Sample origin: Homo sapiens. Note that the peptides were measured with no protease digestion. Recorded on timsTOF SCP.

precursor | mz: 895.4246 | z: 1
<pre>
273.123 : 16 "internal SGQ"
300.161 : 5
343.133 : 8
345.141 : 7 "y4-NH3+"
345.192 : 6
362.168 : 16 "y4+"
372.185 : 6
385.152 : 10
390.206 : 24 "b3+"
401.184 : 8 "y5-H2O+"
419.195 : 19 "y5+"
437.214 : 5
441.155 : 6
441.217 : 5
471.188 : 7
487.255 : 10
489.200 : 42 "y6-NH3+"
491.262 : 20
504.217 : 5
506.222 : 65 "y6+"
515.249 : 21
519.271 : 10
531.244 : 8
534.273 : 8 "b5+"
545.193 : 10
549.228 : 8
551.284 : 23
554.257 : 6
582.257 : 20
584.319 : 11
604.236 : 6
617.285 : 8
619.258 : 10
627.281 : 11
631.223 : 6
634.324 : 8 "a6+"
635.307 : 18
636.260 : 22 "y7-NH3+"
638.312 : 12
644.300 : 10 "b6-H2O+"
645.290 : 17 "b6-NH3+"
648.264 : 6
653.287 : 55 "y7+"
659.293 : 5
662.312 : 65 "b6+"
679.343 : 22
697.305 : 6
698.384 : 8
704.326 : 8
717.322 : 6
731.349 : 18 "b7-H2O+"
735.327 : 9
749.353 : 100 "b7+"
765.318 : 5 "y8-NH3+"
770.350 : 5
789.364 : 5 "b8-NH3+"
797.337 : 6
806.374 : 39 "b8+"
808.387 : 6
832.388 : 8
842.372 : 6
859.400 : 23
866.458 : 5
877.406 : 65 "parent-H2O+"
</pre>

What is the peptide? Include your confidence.
LEFSGQSGA [very strong, 99%]

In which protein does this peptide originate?
Protein SON (SON, P18583), residues 606 to 614.

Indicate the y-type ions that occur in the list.
y4, y5, y6 and y7.

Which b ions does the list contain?
b3, b5, b6, b7 and b8.

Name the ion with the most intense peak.
m/z 749.353 is identified as b7+, representing the first 7 residues (LEFSGQS), charge 1+.